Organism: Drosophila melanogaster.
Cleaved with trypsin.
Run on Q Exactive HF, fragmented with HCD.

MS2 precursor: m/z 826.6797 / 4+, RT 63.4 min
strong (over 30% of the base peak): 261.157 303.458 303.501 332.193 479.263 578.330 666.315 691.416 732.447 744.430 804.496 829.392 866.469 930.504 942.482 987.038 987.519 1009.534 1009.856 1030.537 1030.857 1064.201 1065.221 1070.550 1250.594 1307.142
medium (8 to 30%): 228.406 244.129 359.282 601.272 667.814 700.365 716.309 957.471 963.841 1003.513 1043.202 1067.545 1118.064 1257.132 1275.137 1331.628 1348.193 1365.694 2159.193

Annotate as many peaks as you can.
244.13 -> y2-17, 261.16 -> y2, 332.19 -> y3, 479.26 -> y4, 578.33 -> y5, 666.32 -> b11^2+, 691.42 -> y6, 700.37 -> b6, 744.43 -> y13^2+, 804.50 -> y7, 829.39 -> b7, 866.47 -> y15^2+, 930.50 -> y16^2+, 942.48 -> b8, 963.84 -> y24^3+, 987.04 -> y17^2+, 987.52 -> y25^3+, 1030.54 -> y26^3+, 1064.20 -> y27^3+, 1070.55 -> b9, 1250.59 -> b21^2+, 1307.14 -> b22^2+, 1331.63 -> b11

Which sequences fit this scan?
ITEAERELQNM[Oxidation]LQEDELRDAVLLVFANK
ID confidence: 99%